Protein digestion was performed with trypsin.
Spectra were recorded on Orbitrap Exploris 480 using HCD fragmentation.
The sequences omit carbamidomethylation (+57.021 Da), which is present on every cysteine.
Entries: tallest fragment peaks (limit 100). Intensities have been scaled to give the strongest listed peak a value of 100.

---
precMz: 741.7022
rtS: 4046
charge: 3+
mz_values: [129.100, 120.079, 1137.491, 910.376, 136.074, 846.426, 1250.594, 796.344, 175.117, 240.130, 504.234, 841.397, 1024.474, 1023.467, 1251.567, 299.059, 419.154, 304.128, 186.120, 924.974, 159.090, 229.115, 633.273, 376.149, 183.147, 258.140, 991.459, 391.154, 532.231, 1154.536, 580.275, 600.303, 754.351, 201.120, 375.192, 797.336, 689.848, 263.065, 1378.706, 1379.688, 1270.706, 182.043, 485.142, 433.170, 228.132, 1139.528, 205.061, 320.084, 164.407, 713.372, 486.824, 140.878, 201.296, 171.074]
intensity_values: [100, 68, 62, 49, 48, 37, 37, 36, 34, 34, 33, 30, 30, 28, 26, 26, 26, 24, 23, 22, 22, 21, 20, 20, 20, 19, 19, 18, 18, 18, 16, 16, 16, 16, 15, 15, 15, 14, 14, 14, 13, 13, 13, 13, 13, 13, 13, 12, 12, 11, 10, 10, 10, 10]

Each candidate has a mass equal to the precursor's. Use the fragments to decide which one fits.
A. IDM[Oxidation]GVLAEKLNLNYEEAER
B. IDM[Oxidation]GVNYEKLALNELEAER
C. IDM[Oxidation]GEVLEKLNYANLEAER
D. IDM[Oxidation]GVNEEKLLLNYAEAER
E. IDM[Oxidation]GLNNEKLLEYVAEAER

Choice A, IDM[Oxidation]GVLAEKLNLNYEEAER.

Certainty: 99%
Annotation:
- y9, 1137.491
- y7, 910.376
- imm(Y), 136.074
- y14(2+), 846.426
- y10, 1250.594
- y6, 796.344
- y1, 175.117
- y4, 504.234
- y8 isotope, 1024.474
- y8, 1023.467
- DM[Oxidation]GV internal, 419.154
- M[Oxidation]GV internal, 304.128
- b2, 229.115
- y5, 633.273
- b3, 376.149
- b5, 532.231
- y12(2+), 754.351
- a2, 201.120
- y3, 375.192
- y11(2+), 689.848
- y11, 1378.706
- b4, 433.170